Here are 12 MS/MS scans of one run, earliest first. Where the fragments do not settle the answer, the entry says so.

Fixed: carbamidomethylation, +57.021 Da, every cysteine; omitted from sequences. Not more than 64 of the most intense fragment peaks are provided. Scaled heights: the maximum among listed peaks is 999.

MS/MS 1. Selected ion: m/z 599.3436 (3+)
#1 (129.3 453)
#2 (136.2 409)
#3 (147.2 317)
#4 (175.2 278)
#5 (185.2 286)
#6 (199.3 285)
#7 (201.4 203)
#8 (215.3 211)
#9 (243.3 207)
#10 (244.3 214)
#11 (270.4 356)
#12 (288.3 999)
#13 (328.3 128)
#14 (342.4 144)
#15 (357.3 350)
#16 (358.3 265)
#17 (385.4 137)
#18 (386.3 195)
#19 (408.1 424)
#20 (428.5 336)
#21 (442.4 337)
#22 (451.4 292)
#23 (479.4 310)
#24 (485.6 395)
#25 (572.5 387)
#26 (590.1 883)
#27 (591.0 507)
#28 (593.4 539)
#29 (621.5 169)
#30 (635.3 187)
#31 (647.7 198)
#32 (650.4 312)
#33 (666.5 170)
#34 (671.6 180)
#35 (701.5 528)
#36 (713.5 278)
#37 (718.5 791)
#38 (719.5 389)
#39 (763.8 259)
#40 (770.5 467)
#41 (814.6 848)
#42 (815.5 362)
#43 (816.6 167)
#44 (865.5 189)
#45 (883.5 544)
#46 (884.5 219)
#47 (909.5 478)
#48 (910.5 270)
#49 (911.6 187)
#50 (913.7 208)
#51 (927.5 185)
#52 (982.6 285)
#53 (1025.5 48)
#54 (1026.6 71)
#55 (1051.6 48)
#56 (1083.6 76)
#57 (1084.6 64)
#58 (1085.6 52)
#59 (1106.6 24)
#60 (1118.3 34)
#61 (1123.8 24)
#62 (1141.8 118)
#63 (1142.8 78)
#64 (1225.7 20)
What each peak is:
m/z 129.3: y1-H2O
m/z 147.2: y1
m/z 243.3: y4++ or y2-NH3
m/z 270.4: b2
m/z 328.3: b6++
m/z 357.3: y3
m/z 408.1: y7++
m/z 442.4: b8++
m/z 572.5: y5
m/z 593.4: parent-H2O+++
m/z 671.6: y12++
m/z 701.5: y6
m/z 770.5: b7
m/z 814.6: y7
m/z 815.5: y7 isotope
m/z 883.5: b8
m/z 884.5: b8 isotope
m/z 913.7: y8
m/z 982.6: b9
m/z 1026.6: y9
m/z 1123.8: y10-H2O
m/z 1141.8: y10
m/z 1142.8: y10 isotope
Ranking:
* [Delta:H(2)C(2)]-DKGQTVDLVLESKPLK [60%]

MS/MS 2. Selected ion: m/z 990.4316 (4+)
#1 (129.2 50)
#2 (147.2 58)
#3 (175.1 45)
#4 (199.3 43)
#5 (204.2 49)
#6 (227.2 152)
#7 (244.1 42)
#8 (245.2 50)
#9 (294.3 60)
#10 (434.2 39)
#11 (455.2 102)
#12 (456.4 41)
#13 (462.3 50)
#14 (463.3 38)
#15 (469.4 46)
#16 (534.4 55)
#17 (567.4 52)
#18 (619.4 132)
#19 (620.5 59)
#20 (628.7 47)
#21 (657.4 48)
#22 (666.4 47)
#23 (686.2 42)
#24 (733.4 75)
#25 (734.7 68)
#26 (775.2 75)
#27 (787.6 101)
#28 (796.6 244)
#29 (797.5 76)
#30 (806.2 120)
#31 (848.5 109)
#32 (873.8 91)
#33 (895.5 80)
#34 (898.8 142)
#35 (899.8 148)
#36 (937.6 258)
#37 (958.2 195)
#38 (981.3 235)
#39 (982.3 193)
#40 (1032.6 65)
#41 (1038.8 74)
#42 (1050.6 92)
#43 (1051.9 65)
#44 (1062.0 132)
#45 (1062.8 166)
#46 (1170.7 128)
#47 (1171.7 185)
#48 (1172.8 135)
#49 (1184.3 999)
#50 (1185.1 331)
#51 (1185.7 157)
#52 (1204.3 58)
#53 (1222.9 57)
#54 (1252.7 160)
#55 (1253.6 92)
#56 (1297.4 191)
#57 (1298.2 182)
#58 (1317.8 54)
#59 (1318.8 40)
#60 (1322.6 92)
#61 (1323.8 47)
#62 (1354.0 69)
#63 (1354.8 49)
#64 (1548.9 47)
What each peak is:
m/z 129.2: y1-H2O
m/z 147.2: y1
m/z 227.2: b2-NH3
m/z 244.1: b2
m/z 294.3: y2
m/z 469.4: b8++
m/z 619.4: y5
m/z 620.5: y5 isotope
m/z 733.4: y6
m/z 796.6: y14++
m/z 848.5: y7
m/z 937.6: b8
m/z 1032.6: y9-H2O
m/z 1050.6: y9
m/z 1062.0: b18++
m/z 1184.3: b20++ or b31+++
m/z 1252.7: y11
m/z 1253.6: y11 isotope
m/z 1297.4: b22++
m/z 1354.0: b23++
Ranking:
* DQVRPELVENESEHM[Oxidation]NAQDEPEIDSDSDNPNNFK isolated at M+1 [75%]
* DQVRPELVENESEH[Oxidation]MNAQDEPEIDSDSDNPNNFK isolated at M+1 [10%]
The doubt is over which residue is modified.

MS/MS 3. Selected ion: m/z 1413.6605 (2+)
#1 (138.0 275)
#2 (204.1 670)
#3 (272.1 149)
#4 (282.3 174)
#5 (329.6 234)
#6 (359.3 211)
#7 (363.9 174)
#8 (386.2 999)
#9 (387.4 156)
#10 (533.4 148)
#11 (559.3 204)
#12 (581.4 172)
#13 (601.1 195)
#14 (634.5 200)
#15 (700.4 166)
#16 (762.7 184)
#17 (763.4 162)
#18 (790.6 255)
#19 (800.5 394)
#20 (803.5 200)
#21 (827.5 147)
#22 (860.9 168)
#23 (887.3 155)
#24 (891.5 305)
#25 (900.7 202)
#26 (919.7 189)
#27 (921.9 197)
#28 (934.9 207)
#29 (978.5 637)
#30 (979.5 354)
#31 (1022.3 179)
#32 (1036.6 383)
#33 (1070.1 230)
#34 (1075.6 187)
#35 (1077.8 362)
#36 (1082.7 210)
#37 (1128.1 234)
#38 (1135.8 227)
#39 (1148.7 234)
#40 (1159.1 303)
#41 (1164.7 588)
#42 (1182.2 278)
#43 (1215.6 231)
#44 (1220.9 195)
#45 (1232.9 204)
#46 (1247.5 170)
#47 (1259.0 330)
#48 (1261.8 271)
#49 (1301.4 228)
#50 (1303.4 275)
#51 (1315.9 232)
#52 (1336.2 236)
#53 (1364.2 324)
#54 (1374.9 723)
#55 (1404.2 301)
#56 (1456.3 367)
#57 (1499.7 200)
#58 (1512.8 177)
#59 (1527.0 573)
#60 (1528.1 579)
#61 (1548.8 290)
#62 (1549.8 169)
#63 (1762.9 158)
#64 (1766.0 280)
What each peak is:
m/z 272.1: y2-NH3
m/z 386.2: y3
m/z 533.4: y4
m/z 634.5: y5
m/z 700.4: b7-NH3
m/z 762.7: y6
m/z 790.6: a8
m/z 800.5: b8-H2O
m/z 891.5: y7
m/z 978.5: y8
m/z 979.5: y8 isotope
m/z 1077.8: y9
m/z 1164.7: y10 or b12
m/z 1374.9: y12
m/z 1404.2: parent-H2O++
m/z 1548.8: b16 or y14
Ranking:
* DTQEAATTSGDSISSPISVSEQTFPNR isolated at M+1 [90%]
Calculated monoisotopic mass: 2824.2999 Da
Intensity explained: 34%
Bond coverage: 8 of 26

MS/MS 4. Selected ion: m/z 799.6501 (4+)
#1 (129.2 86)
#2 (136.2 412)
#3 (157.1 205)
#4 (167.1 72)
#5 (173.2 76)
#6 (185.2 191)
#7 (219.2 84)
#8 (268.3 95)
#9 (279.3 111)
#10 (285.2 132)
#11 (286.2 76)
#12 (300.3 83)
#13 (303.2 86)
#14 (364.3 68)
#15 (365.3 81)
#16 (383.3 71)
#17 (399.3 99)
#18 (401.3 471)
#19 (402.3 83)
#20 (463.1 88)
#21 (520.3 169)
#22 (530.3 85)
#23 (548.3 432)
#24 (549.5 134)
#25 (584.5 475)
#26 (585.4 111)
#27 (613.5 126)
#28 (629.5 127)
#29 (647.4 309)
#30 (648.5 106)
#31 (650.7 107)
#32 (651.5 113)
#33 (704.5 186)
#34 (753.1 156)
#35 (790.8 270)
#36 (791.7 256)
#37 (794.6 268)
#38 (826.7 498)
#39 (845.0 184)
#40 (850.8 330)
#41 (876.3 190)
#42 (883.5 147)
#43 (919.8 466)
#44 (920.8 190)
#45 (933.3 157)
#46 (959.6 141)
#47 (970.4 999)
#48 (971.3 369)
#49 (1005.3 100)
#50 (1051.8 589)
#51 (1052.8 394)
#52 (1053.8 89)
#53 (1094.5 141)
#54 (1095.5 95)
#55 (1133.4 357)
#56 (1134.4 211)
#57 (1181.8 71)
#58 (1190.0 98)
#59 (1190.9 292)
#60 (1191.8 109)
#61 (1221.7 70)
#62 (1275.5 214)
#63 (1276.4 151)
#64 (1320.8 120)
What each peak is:
m/z 136.2: imm. Y
m/z 167.1: b2-H2O
m/z 185.2: b2
m/z 268.3: b3-H2O
m/z 286.2: b3
m/z 401.3: b4
m/z 402.3: b4 isotope
m/z 463.1: y8++
m/z 520.3: a5
m/z 530.3: b5-H2O
m/z 548.3: b5
m/z 549.5: b5 isotope
m/z 584.5: y5
m/z 585.4: y5 isotope
m/z 613.5: y16+++
m/z 629.5: b6-H2O or b11++
m/z 647.4: b6
m/z 648.5: b6 isotope
m/z 704.5: b7
m/z 753.1: y13++
m/z 826.7: y14++
m/z 850.8: y22+++
m/z 876.3: y15++
m/z 919.8: y16++
m/z 970.4: y17++
m/z 1051.8: y18++
m/z 1094.5: b10
m/z 1095.5: b10 isotope
m/z 1133.4: y19++
m/z 1275.5: y22++
Ranking:
* [Delta:H(2)C(2)]-ASTDFVGLNYYTSVFSNHLEKPDPSKPR [85%]
Calculated monoisotopic mass: 3194.5673 Da
Intensity explained: 60%
Bond coverage: 15 of 27

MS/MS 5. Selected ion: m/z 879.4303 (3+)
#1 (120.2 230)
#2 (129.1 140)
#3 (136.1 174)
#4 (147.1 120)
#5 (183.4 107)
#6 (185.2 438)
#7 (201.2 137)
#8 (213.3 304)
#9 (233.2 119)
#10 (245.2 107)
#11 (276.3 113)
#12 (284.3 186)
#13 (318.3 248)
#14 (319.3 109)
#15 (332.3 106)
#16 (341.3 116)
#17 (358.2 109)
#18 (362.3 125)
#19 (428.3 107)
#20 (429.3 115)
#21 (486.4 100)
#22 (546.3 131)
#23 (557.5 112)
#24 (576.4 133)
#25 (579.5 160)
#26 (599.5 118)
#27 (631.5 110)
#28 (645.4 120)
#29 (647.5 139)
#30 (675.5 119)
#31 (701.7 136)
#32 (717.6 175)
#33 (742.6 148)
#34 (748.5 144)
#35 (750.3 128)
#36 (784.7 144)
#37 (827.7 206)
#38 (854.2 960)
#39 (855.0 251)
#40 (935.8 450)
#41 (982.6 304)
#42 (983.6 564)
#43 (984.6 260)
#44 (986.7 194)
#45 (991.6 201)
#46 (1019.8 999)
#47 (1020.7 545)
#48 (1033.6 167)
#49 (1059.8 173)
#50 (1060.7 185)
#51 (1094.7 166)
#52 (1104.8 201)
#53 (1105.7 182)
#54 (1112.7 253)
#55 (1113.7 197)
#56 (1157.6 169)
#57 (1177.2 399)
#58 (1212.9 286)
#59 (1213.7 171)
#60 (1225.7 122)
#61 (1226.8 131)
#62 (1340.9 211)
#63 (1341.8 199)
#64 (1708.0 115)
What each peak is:
m/z 120.2: imm. F
m/z 136.1: imm. Y
m/z 147.1: y1
m/z 185.2: a2
m/z 213.3: b2
m/z 276.3: y2
m/z 284.3: b3
m/z 341.3: b4
m/z 362.3: y6++
m/z 428.3: b5
m/z 576.4: y5
m/z 599.5: b7
m/z 748.5: y13++
m/z 854.2: y16++
m/z 935.8: y17++
m/z 1019.8: y19++
m/z 1059.8: b22++
m/z 1104.8: y10
m/z 1177.2: y23++
m/z 1212.9: y24++
Ranking:
* [Acetyl]-GLAGSGNPAYPGGPFFNPLGFGKDEK [75%]

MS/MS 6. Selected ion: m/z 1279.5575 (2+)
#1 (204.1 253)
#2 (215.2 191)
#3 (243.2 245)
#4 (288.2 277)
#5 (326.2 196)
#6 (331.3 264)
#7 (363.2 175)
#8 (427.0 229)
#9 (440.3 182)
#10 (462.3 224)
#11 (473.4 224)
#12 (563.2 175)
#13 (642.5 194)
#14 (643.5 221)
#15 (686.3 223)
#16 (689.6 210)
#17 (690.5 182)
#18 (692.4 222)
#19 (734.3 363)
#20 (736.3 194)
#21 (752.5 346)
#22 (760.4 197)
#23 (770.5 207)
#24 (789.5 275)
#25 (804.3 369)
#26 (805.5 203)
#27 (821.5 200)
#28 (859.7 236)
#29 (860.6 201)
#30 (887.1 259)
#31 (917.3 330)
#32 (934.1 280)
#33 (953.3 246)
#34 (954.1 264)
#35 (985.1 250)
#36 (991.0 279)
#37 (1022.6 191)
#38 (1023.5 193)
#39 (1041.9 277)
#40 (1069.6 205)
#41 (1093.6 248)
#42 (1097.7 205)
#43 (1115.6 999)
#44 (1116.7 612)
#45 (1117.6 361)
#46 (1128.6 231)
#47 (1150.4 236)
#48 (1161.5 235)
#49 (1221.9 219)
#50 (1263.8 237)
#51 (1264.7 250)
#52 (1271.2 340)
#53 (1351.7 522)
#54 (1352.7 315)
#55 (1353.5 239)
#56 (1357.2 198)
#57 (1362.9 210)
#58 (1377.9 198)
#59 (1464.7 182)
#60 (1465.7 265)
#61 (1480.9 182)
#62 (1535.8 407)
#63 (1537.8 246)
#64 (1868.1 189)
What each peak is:
m/z 288.2: y2
m/z 331.3: b3
m/z 563.2: y4
m/z 689.6: b7
m/z 692.4: y5
m/z 760.4: a8
m/z 770.5: b8-H2O
m/z 821.5: y6
m/z 859.7: b9
m/z 1022.6: b10
m/z 1093.6: b11
m/z 1351.7: y10
m/z 1352.7: y10 isotope
m/z 1464.7: y11
m/z 1535.8: y12
Ranking:
* GLCGEDGVAYAICELQEECDLR isolated at M+1 [90%]
Calculated monoisotopic mass: 2556.0931 Da
Intensity explained: 23%
Bond coverage: 10 of 21

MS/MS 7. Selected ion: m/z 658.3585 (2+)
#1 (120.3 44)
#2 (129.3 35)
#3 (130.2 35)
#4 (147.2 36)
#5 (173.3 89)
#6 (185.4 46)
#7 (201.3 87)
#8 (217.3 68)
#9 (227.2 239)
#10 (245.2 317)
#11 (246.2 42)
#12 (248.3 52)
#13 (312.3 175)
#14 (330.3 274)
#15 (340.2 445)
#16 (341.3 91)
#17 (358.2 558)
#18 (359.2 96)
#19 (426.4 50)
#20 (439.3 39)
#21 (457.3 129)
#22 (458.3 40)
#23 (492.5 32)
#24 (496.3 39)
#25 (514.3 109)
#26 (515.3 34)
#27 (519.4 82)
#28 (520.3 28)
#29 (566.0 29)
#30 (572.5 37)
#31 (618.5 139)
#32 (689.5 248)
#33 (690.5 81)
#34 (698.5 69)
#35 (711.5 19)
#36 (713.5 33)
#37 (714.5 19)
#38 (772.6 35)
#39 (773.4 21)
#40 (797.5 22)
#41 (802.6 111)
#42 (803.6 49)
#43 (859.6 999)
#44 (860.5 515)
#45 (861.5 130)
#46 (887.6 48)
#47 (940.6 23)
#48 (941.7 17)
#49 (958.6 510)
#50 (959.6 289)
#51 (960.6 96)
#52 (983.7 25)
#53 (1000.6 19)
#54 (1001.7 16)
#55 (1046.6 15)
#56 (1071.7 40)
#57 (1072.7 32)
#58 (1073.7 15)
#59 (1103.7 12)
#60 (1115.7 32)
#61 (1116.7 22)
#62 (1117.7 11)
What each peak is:
m/z 147.2: y1
m/z 217.3: a2
m/z 227.2: b2-H2O
m/z 245.2: b2
m/z 248.3: y2
m/z 330.3: a3
m/z 340.2: b3-H2O
m/z 358.2: b3
m/z 359.2: b3 isotope
m/z 439.3: b4-H2O
m/z 457.3: b4
m/z 458.3: b4 isotope
m/z 496.3: b5-H2O
m/z 514.3: b5
m/z 515.3: b5 isotope
m/z 519.4: y5
m/z 520.3: y5 isotope
m/z 618.5: y6
m/z 689.5: y7
m/z 690.5: y7 isotope
m/z 698.5: b7
m/z 797.5: b8
m/z 802.6: y8
m/z 803.6: y8 isotope
m/z 859.6: y9
m/z 860.5: y9 isotope
m/z 940.6: y10-H2O
m/z 958.6: y10
m/z 959.6: y10 isotope
m/z 1071.7: y11
m/z 1072.7: y11 isotope
Ranking:
* [Acetyl]-DSLVGLAVEAATK [65%]

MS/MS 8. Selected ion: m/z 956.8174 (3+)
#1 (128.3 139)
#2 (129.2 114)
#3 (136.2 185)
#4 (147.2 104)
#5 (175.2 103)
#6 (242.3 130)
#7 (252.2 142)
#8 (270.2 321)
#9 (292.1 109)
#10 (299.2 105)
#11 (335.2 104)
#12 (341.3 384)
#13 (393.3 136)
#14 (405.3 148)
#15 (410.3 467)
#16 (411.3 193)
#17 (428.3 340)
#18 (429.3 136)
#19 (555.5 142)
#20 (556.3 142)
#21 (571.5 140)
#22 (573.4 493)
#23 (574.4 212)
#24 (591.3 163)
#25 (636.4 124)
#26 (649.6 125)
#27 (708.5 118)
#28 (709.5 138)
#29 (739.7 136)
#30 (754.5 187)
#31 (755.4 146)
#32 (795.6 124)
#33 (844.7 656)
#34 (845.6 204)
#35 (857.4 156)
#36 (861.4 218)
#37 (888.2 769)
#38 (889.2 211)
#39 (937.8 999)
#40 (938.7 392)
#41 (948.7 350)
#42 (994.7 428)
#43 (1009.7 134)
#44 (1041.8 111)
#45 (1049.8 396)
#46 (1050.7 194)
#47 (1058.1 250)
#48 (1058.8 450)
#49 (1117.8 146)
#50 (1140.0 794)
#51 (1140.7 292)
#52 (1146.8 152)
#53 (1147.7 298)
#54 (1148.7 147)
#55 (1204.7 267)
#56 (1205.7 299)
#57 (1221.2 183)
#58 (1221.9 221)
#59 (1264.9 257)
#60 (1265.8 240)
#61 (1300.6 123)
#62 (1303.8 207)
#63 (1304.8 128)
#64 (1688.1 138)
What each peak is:
m/z 128.3: a1
m/z 136.2: imm. Y
m/z 147.2: y1
m/z 175.2: y3++
m/z 242.3: a2
m/z 252.2: b2-H2O
m/z 270.2: b2
m/z 341.3: b3
m/z 410.3: b4-H2O
m/z 428.3: b4
m/z 429.3: b4 isotope
m/z 573.4: b5-H2O
m/z 591.3: b5
m/z 754.5: b6
m/z 844.7: y16++
m/z 861.4: b16++ or y24-H2O+++
m/z 888.2: y17++
m/z 937.8: y18++
m/z 1058.1: y20++
m/z 1140.0: y21++
m/z 1147.7: y10
m/z 1148.7: y10 isotope
m/z 1204.7: y11
m/z 1221.2: y22++
m/z 1264.9: y23++
m/z 1300.6: y24++
m/z 1303.8: y12
m/z 1304.8: y12 isotope
m/z 1688.1: y16
Ranking:
* [Acetyl]-LNASYYQIVSPSTVVGAEISHNFTTK [90%]
Calculated monoisotopic mass: 2867.4341 Da
Intensity explained: 56%
Bond coverage: 13 of 25

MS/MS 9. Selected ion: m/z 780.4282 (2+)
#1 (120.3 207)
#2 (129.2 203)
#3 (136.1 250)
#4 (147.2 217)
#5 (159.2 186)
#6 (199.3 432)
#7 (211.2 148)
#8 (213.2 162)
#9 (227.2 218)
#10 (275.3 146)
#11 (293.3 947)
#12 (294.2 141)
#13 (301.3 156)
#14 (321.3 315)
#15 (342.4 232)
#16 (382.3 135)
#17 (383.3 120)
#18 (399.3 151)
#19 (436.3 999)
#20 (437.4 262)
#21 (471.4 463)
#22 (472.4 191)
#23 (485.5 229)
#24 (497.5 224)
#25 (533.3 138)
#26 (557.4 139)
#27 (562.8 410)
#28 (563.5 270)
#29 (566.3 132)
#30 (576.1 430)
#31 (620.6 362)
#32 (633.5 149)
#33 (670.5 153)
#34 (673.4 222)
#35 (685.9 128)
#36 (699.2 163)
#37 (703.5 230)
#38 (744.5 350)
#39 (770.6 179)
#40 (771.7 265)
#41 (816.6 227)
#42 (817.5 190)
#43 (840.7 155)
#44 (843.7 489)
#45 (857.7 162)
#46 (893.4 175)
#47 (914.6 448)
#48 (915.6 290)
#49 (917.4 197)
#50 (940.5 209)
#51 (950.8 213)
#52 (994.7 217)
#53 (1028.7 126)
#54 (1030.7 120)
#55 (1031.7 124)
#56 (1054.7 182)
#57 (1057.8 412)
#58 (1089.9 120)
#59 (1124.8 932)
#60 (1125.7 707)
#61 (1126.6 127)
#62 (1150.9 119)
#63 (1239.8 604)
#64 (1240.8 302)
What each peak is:
m/z 120.3: imm. F
m/z 129.2: y1-H2O
m/z 147.2: y1
m/z 275.3: y2
m/z 293.3: a2
m/z 321.3: b2
m/z 436.3: b3
m/z 437.4: b3 isotope
m/z 471.4: y4
m/z 472.4: y4 isotope
m/z 533.3: b4
m/z 562.8: y11++
m/z 620.6: y12++
m/z 673.4: y6
m/z 703.5: b6
m/z 744.5: y7
m/z 771.7: parent-H2O++
m/z 816.6: b7
m/z 857.7: y8
m/z 914.6: y9
m/z 915.6: y9 isotope
m/z 1124.8: y11
m/z 1125.7: y11 isotope
m/z 1239.8: y12
m/z 1240.8: y12 isotope
Ranking:
* [Delta:H(2)C(2)]-FFDPLGLASDPVKK [80%]

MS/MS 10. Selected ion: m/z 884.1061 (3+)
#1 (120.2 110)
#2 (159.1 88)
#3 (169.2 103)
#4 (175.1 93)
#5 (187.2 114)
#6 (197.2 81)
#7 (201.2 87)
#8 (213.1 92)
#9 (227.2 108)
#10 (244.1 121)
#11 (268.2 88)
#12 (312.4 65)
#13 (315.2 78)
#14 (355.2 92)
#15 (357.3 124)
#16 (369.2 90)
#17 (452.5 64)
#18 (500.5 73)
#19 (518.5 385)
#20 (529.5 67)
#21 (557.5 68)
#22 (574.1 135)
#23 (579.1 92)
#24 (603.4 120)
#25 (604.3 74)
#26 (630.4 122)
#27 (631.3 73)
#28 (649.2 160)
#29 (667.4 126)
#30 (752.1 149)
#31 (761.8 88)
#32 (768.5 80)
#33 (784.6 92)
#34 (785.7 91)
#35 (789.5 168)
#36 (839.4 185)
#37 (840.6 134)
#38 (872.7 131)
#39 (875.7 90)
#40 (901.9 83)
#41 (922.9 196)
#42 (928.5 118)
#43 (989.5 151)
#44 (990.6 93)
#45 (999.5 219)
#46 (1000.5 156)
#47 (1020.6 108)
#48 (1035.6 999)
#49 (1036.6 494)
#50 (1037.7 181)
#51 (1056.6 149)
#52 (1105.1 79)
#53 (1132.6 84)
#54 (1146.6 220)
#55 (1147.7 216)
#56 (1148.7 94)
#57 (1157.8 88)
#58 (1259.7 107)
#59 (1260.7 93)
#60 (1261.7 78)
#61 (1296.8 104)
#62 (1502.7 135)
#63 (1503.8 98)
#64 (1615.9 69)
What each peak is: none made
Ranking: no reliable match

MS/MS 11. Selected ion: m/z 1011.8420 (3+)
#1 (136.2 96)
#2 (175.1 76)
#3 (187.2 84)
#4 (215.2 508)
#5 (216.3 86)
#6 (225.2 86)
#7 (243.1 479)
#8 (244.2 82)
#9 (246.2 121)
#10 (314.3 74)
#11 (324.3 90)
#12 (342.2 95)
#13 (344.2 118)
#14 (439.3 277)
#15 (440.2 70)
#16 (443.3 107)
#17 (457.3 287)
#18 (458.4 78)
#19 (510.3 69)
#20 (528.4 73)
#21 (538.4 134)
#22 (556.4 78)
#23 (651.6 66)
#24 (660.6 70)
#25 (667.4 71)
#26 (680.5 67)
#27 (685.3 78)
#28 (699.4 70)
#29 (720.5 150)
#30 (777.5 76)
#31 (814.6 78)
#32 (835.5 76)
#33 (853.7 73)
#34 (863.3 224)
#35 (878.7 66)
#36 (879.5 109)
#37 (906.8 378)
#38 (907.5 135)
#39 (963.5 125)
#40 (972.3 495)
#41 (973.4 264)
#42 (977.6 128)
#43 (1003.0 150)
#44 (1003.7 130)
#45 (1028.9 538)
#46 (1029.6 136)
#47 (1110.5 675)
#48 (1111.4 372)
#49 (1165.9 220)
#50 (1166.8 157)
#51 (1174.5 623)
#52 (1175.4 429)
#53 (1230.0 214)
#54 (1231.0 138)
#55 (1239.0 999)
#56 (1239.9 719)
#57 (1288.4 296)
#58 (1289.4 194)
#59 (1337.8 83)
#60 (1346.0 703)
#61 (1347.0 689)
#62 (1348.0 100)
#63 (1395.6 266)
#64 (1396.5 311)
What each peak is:
m/z 136.2: imm. Y
m/z 215.2: a2
m/z 225.2: b2-H2O
m/z 243.1: b2
m/z 246.2: y2
m/z 314.3: a3
m/z 324.3: b3-H2O
m/z 342.2: b3
m/z 439.3: b4-H2O
m/z 440.2: b4-H2O isotope
m/z 457.3: b4
m/z 458.4: b4 isotope
m/z 528.4: a5
m/z 538.4: y4
m/z 556.4: b5
m/z 651.6: y5
m/z 667.4: b6-H2O
m/z 685.3: b6
m/z 863.3: y15++
m/z 906.8: y16++
m/z 972.3: y17++
m/z 1028.9: y18++
m/z 1110.5: y19++
m/z 1174.5: y20++
m/z 1239.0: y21++
m/z 1288.4: y22++
m/z 1346.0: y23++
m/z 1395.6: y24++
Ranking:
* ELVDVEQYLMSGTLSEITKEDLYEVK isolated at M+2 [60%]
* ELVDVEQ[Deamidated]YLMSGTLSEITKEDLYEVK isolated at M+1 [35%]
The extra dalton could be deamidation or an isotope peak.

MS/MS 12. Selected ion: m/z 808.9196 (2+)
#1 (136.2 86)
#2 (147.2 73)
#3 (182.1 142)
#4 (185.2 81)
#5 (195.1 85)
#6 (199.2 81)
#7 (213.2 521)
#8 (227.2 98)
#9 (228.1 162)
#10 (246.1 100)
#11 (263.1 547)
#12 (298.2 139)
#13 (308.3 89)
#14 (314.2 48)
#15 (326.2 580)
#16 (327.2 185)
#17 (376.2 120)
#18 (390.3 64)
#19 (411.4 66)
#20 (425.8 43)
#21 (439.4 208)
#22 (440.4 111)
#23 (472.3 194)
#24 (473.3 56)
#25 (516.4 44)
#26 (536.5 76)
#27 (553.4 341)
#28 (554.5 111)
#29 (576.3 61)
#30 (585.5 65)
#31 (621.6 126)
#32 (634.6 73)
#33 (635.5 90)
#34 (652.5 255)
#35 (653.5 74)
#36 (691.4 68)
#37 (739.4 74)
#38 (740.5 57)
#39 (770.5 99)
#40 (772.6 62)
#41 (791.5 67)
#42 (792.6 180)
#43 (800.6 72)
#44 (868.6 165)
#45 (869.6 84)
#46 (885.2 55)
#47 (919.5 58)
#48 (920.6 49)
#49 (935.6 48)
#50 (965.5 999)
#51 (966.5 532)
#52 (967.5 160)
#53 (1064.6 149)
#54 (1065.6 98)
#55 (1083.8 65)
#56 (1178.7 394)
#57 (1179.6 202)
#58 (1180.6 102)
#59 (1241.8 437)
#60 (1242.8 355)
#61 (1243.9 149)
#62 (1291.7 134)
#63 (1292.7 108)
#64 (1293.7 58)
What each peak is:
m/z 136.2: imm. Y
m/z 147.2: y1
m/z 185.2: a2
m/z 195.1: b2-H2O
m/z 213.2: b2
m/z 298.2: a3
m/z 308.3: b3-H2O
m/z 326.2: b3
m/z 390.3: y4
m/z 411.4: a4
m/z 425.8: y7-H2O++
m/z 439.4: b4
m/z 536.5: b5-NH3
m/z 553.4: y5 or b5
m/z 634.6: b6-H2O
m/z 635.5: b6-NH3
m/z 652.5: b6
m/z 653.5: b6 isotope
m/z 739.4: y6
m/z 868.6: y7
m/z 869.6: y7 isotope
m/z 965.5: y8
m/z 966.5: y8 isotope
m/z 1064.6: y9
m/z 1065.6: y9 isotope
m/z 1178.7: y10
m/z 1179.6: y10 isotope
m/z 1291.7: y11
m/z 1292.7: y11 isotope
Ranking:
* [Acetyl]-IGIINVPEWYDAGK [70%]

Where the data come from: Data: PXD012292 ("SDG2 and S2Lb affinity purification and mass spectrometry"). This one is from Arabidopsis thaliana. Affinity purification-mass spectrometry was used to identify proteins interacting with the Arabidopsis histone H3K4 methyltransferase SDG2 and the COMPASS-like subunit S2Lb. Immunoprecipitates from myc-SDG2 and S2Lb-GFP expressing seedlings were compared with wild-type seedling controls across biological replicates. Experimental condition: material: seedlings; time: 10 days old. Digestion of the proteins employed trypsin. Spectrometer: Orbitrap Fusion. Fragment masses are of low resolution, good to about 0.5 m/z.